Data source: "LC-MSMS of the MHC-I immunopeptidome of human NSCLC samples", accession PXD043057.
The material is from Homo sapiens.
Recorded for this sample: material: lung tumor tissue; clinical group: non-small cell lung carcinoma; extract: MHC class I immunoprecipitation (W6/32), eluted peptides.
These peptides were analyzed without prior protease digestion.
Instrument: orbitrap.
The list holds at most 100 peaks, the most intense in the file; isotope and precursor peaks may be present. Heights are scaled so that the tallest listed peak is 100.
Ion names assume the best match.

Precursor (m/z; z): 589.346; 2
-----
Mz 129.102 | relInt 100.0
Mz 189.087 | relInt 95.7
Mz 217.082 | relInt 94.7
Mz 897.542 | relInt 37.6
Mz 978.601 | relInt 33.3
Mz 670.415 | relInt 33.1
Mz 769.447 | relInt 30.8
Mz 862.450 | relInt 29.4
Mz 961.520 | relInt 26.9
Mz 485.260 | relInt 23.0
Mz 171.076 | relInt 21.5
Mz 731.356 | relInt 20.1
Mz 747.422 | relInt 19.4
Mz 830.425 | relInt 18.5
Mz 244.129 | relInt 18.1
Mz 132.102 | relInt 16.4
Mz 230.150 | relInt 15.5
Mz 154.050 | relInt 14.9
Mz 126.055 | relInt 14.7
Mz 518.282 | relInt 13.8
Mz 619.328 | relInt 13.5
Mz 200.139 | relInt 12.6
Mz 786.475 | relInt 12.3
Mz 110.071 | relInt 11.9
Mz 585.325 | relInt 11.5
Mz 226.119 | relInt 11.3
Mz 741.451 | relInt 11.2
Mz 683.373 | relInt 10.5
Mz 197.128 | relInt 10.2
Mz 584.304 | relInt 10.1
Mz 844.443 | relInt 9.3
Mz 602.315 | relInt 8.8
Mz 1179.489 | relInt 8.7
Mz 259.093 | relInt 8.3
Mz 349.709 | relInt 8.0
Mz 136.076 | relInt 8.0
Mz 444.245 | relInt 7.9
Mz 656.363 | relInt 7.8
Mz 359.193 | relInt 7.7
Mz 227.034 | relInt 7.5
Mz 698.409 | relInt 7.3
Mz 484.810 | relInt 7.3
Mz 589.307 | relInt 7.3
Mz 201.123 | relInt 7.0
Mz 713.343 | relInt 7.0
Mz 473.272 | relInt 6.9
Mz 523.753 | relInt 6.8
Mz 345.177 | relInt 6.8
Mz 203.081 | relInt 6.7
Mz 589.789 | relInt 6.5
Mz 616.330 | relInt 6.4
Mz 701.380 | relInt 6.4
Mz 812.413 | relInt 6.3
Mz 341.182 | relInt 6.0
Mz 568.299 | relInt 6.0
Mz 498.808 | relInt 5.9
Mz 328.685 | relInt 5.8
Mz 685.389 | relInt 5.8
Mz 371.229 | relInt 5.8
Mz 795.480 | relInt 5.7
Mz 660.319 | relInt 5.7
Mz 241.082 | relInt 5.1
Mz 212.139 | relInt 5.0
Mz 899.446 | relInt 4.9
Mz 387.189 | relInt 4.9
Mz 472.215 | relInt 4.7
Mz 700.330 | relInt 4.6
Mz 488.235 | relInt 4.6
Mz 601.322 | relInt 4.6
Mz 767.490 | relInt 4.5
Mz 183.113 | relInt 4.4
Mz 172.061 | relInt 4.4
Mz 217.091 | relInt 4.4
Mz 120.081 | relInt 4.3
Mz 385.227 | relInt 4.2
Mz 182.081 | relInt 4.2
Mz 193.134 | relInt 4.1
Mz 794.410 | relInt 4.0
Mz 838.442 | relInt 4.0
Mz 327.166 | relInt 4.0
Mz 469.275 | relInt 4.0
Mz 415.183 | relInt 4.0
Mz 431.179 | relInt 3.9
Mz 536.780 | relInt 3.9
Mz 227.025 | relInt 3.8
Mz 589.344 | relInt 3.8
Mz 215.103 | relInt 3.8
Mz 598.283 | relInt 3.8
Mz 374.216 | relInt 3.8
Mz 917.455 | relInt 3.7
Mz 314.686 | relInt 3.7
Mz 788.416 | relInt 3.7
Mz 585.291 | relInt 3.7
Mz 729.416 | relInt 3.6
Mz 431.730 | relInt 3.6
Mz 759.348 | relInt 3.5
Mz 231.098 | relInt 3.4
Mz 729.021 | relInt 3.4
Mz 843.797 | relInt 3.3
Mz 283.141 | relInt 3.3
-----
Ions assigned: y1 (182.081), b4 (585.325), b5 (698.409), b5++ (349.709), b6 (769.447), b6++ (385.227), b7 (897.542), b8++ (498.808), b4-NH3 (568.299), b8-H2O (978.601), a5 (670.415), a6 (741.451), parent++ (589.344), Imm-H (110.071), Imm-Y (136.076)
Putative peptide: KRYHIAKVY
Probability: 0.90
Formula: C56H88N16O12
Theoretical neutral mass: 1176.6768 Da
Cleavages seen: 5 of 8
Taxon: Homo sapiens
Measured neutral mass: 1176.677 Da
Residues whose order the peaks leave open: K1-H4
Likely interfering peptide: SEVDKTKEEL, charge 2, m/z 589.30; its peaks: y1 (132.102), b2 (217.082), b4 (431.179), y4 (518.282), y5 (619.328), b6 (660.319), y6 (747.422), b7 (788.416), y7 (862.450), b8 (917.455), y8 (961.520)